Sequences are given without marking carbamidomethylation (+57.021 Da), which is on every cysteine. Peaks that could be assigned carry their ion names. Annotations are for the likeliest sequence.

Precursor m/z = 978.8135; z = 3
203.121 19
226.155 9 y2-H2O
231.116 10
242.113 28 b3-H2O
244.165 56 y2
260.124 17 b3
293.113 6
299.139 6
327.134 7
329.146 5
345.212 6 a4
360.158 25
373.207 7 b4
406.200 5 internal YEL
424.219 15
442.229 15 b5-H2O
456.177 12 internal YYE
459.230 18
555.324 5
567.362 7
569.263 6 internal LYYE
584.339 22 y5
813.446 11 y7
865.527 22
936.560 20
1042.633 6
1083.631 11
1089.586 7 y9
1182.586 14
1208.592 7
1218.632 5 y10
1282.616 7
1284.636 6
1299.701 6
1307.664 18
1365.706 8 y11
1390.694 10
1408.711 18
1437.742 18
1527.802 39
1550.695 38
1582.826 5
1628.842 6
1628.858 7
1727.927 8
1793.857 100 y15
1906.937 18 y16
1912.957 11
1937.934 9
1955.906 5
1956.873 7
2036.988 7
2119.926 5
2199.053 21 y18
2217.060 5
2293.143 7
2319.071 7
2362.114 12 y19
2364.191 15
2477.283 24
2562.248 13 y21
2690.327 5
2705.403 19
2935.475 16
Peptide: STAISLYYELPESDFEYITQPKDPK (almost certain, 99%)
Modified residues: none
Molecular formula: C135H200N28O45
Error: -1.2 ppm
Share of listed intensity explained: 41%
Protein: Tr-type G domain-containing protein (NEMVEDRAFT_v1g162182, A7RSB9)
Residues: 60-84
Protein's organism: Nematostella vectensis
Observed mass: 2933.419 Da
Order not fixed by the main ion series: S1-A3, S5-L6, Y8-E9, P11-D14, Y17-I18, T19-Q20, P21-D23, P24-K25

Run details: Sample from Nematostella vectensis. The digest was prepared with trypsin. The instrument in this experiment was Q Exactive. Processing: isotope clusters collapsed and converted to charge 1; other peaks left as measured.